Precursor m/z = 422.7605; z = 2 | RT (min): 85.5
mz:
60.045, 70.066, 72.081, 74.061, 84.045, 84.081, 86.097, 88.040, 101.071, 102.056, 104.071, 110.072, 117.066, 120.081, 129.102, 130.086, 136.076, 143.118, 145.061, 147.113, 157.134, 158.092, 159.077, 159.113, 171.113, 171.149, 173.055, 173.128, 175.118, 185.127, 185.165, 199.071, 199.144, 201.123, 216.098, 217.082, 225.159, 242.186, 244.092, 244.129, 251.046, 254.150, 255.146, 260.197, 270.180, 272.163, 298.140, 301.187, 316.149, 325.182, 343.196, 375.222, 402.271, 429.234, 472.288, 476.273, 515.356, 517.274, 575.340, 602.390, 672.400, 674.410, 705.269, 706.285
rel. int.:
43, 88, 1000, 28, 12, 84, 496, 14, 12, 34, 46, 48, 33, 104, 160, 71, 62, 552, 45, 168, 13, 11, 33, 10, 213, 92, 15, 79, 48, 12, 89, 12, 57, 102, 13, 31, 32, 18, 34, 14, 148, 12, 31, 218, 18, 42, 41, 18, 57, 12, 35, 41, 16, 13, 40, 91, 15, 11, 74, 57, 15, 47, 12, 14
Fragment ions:
- 72.081: Imm-V
- 143.118: a2
- 86.097: Imm-L/I
- 260.197: y2
- 171.113: b2
- 147.113: y1
- 129.102: y1-H2O
- 201.123: VT internal
- 171.149: VV-CO internal
- 476.273: y4
- 84.081: Imm-K-NH3
- 173.128: VT-CO internal
- 575.340: y5
- 130.086: y1-NH3
- 316.149: VTD internal
- 199.144: VV internal
- 674.410: y6
- 375.222: y3
- 298.140: VTD-H2O internal
- 217.082: TD internal
- 74.061: Imm-T
- 270.180: b3
- 242.186: a3
- 88.040: Imm-D
- 429.234: VTDL internal
- 199.071: TD-H2O internal
Putative IDs:
1. GLVVTDLK (prob. 0.99)
Elemental formula: C38H69N9O12
Calculated monoisotopic mass: 843.5066 Da
Explained intensity: 74%
Bond coverage: 6 of 7
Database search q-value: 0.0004
Taxon: Homo sapiens
Observed mass: 843.506 Da

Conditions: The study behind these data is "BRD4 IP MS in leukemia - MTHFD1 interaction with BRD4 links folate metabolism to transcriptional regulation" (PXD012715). The sample was prepared from Homo sapiens. Sample details: material: nuclear extract of leukemia cells; treatment: anti-BRD4 pull-down; extract: BRD4 immunopurification, on-bead digest. Digested with trypsin. MS2 spectra: HCD, acquired on Q Exactive.